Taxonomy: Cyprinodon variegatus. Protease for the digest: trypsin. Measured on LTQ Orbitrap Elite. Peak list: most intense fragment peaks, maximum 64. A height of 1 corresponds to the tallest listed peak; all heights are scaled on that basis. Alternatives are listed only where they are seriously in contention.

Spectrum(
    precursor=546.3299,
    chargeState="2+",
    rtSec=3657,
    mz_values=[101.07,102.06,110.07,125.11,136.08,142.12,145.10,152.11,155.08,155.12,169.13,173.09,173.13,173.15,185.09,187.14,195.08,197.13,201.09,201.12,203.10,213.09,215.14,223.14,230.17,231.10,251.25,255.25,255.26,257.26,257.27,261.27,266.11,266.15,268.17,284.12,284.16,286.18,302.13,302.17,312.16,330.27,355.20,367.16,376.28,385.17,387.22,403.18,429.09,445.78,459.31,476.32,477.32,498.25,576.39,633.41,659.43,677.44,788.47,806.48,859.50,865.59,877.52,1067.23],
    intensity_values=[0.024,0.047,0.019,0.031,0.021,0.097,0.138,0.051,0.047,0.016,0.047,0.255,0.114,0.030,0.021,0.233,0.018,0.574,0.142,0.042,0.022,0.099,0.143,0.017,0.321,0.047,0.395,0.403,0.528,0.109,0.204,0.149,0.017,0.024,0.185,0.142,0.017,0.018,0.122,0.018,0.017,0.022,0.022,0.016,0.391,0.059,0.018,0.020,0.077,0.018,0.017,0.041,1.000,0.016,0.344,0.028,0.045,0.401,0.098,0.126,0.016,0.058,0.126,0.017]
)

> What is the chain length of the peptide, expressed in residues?
It has 8 residues.

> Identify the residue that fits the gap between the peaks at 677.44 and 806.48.
The two peaks differ by 129.04; this matches glutamate (E), residue mass 129.04.

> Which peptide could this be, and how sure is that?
{"LTAETVTK(tmt)": "99%"}

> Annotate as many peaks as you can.
imm. E 102.06, internal TA-CO 145.10, internal TA-H2O 155.08, internal TA 173.09, internal TV-CO 173.13, a2 187.14, b2-H2O 197.13, internal AE 201.09, internal TV 201.12, internal ET-CO 203.10, internal ET-H2O 213.09, b2 215.14, intact tag 230.17, internal ET 231.10, b3-H2O 268.17, internal TAE-H2O 284.12, internal TVT-H2O 284.16, b3 286.18, internal TAE 302.13, internal TVT 302.17, y1 376.28, internal TAET 403.18, y2-H2O 459.31, y2 477.32, b5-H2O 498.25, y3 576.39, y4-H2O 659.43, y4 677.44, y5-H2O 788.47, y5 806.48, y6-H2O 859.50, y6 877.52

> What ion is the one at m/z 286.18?
The peak at m/z 286.18 comes from b3, that is, the first 3 residues (LTA), charge 1+.

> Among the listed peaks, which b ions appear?
b2 and b3.

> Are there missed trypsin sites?
Zero missed sites.

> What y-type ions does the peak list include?
y1, y2, y3, y4, y5 and y6.